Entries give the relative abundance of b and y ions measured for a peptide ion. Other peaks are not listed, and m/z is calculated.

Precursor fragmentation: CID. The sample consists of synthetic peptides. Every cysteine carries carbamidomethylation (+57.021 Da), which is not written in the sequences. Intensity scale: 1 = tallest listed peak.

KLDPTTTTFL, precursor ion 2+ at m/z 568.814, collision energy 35
242.186 -> I=0.044 "b2"
279.170 -> I=0.489 "y2"
357.213 -> I=0.511 "b3"
380.218 -> I=0.133 "y3"
429.732 -> I=0.067 "b8^2"
481.266 -> I=0.311 "y4"
503.266 -> I=0.911 "b9^2"
555.314 -> I=0.133 "b5"
582.313 -> I=0.067 "y5"
656.361 -> I=0.378 "b6"
683.361 -> I=0.022 "y6"
757.409 -> I=0.311 "b7"
780.414 -> I=0.578 "y7"
858.457 -> I=1.000 "b8"
895.441 -> I=0.111 "y8"
1005.525 -> I=0.933 "b9"

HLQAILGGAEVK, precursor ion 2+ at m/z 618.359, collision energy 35
246.181 -> I=0.080 "y2"
251.150 -> I=0.390 "b2"
367.221 -> I=0.010 "b7^2"
375.224 -> I=0.010 "y3"
379.209 -> I=0.050 "b3"
395.732 -> I=0.020 "b8^2"
429.258 -> I=0.010 "y9^2"
431.251 -> I=0.020 "b9^2"
446.261 -> I=0.020 "y4"
450.246 -> I=0.090 "b4"
495.772 -> I=0.020 "b10^2"
503.282 -> I=0.060 "y5"
545.306 -> I=0.010 "b11^2"
549.830 -> I=0.040 "y11^2"
560.304 -> I=0.250 "y6"
563.330 -> I=0.220 "b5"
673.388 -> I=0.260 "y7"
676.414 -> I=0.200 "b6"
733.436 -> I=0.070 "b7"
786.472 -> I=0.190 "y8"
790.457 -> I=0.050 "b8"
857.509 -> I=0.400 "y9"
861.494 -> I=0.070 "b9"
985.568 -> I=1.000 "y10"
990.537 -> I=0.300 "b10"
1089.605 -> I=0.120 "b11"
1098.652 -> I=0.210 "y11"

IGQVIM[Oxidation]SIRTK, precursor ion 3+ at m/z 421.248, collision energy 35
171.113 -> I=0.070 "b2"
299.171 -> I=0.060 "b3"
376.210 -> I=0.050 "y6^2"
398.240 -> I=0.040 "b4"
404.262 -> I=0.010 "y3"
432.752 -> I=0.140 "y7^2"
482.286 -> I=0.340 "y8^2"
546.316 -> I=0.690 "y9^2"
574.826 -> I=1.000 "y10^2"
604.378 -> I=0.020 "y5"

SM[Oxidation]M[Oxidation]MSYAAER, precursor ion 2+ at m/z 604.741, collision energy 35
175.119 -> I=0.020 "y1"
235.075 -> I=0.200 "b2"
304.162 -> I=0.110 "y2"
305.153 -> I=0.010 "y5^2"
348.669 -> I=0.020 "y6^2"
375.199 -> I=0.210 "y3"
382.110 -> I=0.090 "b3"
414.189 -> I=0.050 "y7^2"
446.236 -> I=0.330 "y4"
487.707 -> I=0.300 "y8^2"
513.151 -> I=0.200 "b4"
561.225 -> I=0.140 "y9^2"
609.299 -> I=0.050 "y5"
696.331 -> I=0.480 "y6"
763.246 -> I=0.080 "b6"
827.372 -> I=0.130 "y7"
834.283 -> I=0.080 "b7"
905.320 -> I=0.060 "b8"
974.407 -> I=1.000 "y8"
1034.363 -> I=0.080 "b9"

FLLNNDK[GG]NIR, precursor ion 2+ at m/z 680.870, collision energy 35
261.160 -> I=0.220 "b2"
288.203 -> I=0.060 "y2"
374.244 -> I=0.060 "b3"
402.246 -> I=0.140 "y3"
437.230 -> I=0.040 "y6^2"
488.287 -> I=0.040 "b4"
494.252 -> I=0.190 "y7^2"
550.794 -> I=1.000 "y8^2"
602.330 -> I=0.040 "b5"
607.336 -> I=0.150 "y9^2"
644.384 -> I=0.250 "y4"
717.357 -> I=0.070 "b6"
759.411 -> I=0.190 "y5"
873.454 -> I=0.300 "y6"
959.495 -> I=0.050 "b7"
987.497 -> I=0.530 "y7"
1073.537 -> I=0.020 "b8"
1100.581 -> I=0.260 "y8"
1186.621 -> I=0.090 "b9"

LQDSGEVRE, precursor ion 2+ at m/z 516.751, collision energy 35
242.150 -> I=0.240 "b2"
304.162 -> I=0.080 "y2"
357.177 -> I=0.100 "b3"
403.230 -> I=0.100 "y3"
443.225 -> I=0.110 "b8^2"
444.209 -> I=0.060 "b4"
460.209 -> I=0.110 "y8^2"
501.230 -> I=0.020 "b5"
532.273 -> I=0.030 "y4"
589.294 -> I=0.110 "y5"
630.273 -> I=0.030 "b6"
676.326 -> I=0.200 "y6"
729.341 -> I=0.030 "b7"
791.353 -> I=1.000 "y7"
885.442 -> I=0.020 "b8"
919.412 -> I=0.020 "y8"

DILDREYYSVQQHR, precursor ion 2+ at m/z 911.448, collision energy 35
440.236 -> I=0.010 "y3"
568.295 -> I=0.030 "y4"
613.330 -> I=0.030 "b5"
667.363 -> I=0.020 "y5"
683.337 -> I=0.750 "y10^2"
740.850 -> I=0.030 "y11^2"
742.373 -> I=0.030 "b6"
754.395 -> I=0.060 "y6"
755.862 -> I=0.030 "b12^2"
797.392 -> I=0.030 "y12^2"
824.392 -> I=0.050 "b13^2"
853.934 -> I=1.000 "y13^2"
917.459 -> I=0.030 "y7"
1068.500 -> I=0.030 "b8"
1080.522 -> I=0.080 "y8"
1155.532 -> I=0.020 "b9"
1209.565 -> I=0.080 "y9"
1254.600 -> I=0.020 "b10"
1382.659 -> I=0.030 "b11"
1510.717 -> I=0.050 "b12"
1647.776 -> I=0.100 "b13"

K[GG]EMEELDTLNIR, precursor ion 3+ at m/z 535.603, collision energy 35
175.119 -> I=0.070 "y1"
201.627 -> I=0.030 "y3^2"
258.169 -> I=0.040 "y4^2"
288.203 -> I=0.110 "y2"
308.692 -> I=0.170 "y5^2"
316.639 -> I=0.020 "b4^2"
366.206 -> I=0.160 "y6^2"
372.188 -> I=0.160 "b2"
381.160 -> I=0.150 "b5^2"
402.246 -> I=0.960 "y3"
422.748 -> I=0.110 "y7^2"
437.702 -> I=0.860 "b6^2"
487.269 -> I=0.060 "y8^2"
495.216 -> I=0.750 "b7^2"
503.228 -> I=0.210 "b3"
515.330 -> I=0.580 "y4"
545.740 -> I=0.440 "b8^2"
551.791 -> I=0.040 "y9^2"
602.282 -> I=0.450 "b9^2"
616.378 -> I=0.480 "y5"
617.311 -> I=0.180 "y10^2"
632.271 -> I=0.220 "b4"
659.303 -> I=0.120 "b10^2"
681.832 -> I=0.060 "y11^2"
715.845 -> I=0.220 "b11^2"
731.405 -> I=0.530 "y6"
761.313 -> I=1.000 "b5"
844.489 -> I=0.090 "y7"
874.398 -> I=0.280 "b6"
989.424 -> I=0.080 "b7"
1090.472 -> I=0.030 "b8"

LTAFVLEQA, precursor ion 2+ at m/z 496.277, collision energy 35
218.114 -> I=0.060 "y2"
347.156 -> I=0.360 "y3"
433.245 -> I=0.120 "b4"
460.240 -> I=0.790 "y4"
532.313 -> I=1.000 "b5"
559.309 -> I=0.200 "y5"
645.397 -> I=0.790 "b6"
706.377 -> I=0.030 "y6"
774.440 -> I=0.150 "b7"
777.414 -> I=0.020 "y7"
902.498 -> I=0.110 "b8"